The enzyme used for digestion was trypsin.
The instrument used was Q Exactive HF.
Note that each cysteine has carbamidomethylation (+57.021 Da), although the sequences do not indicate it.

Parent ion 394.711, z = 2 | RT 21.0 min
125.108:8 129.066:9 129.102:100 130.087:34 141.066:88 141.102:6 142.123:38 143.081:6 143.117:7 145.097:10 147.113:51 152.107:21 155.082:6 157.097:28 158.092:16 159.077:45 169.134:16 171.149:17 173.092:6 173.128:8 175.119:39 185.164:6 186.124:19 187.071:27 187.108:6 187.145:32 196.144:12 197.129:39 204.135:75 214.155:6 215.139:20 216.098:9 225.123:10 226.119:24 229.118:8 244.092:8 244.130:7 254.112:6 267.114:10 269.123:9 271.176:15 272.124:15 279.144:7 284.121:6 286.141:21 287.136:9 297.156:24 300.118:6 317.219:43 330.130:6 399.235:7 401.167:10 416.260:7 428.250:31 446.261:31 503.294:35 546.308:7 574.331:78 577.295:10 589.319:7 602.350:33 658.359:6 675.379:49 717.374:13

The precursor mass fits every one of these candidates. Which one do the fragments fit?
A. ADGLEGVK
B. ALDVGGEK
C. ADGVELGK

Candidate C, ADGVELGK.

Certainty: 0.99
Interpreted peaks: 147.113 -> y1; 204.135 -> y2; 317.219 -> y3; 446.261 -> y4; 602.350 -> y6; 717.374 -> y7; 187.071 -> b2; 244.092 -> b3; 129.102 -> y1-H2O; 130.087 -> y1-NH3; 186.124 -> y2-H2O; 187.108 -> y2-NH3; 428.250 -> y4-H2O; 159.077 -> a2; 216.098 -> a3; 272.124 -> internal-DGV; 286.141 -> internal-GVE; 401.167 -> internal-DGVE
Likely co-fragmented peptide: LTASQIR, charge 2, m/z 394.73; its peaks: 175.119 -> y1; 215.139 -> b2; 416.260 -> y3; 503.294 -> y4; 574.331 -> y5; 675.379 -> y6